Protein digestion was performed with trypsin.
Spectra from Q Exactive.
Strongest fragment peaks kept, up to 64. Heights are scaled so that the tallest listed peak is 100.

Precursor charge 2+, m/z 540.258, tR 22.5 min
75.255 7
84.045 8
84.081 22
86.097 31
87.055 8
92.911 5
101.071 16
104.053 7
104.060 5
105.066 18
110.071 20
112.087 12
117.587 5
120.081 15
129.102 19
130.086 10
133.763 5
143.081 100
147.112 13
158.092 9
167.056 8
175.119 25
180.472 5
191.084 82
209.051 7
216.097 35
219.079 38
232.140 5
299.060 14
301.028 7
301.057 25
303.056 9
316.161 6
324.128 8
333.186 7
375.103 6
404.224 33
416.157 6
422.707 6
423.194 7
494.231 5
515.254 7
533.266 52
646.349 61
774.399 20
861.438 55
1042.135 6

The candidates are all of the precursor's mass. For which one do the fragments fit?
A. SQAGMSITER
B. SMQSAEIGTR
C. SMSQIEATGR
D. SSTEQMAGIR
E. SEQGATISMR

C, sequence SMSQIEATGR.

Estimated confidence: very high, 99%
Peaks accounted for: immonium E-18 (84.045), immonium L/I (86.097), immonium Q (101.071), immonium M (104.053), immonium R-17 (112.087), y1-17 (158.092), y1 (175.119), a2 (191.084), internal-SQ (216.097), b2 (219.079), y2 (232.140), y3-17 (316.161), y3 (333.186), y4 (404.224), b4-18 (416.157), y8-17^2+ (422.707), y5-18 (515.254), y5 (533.266), y6 (646.349), y8 (861.438)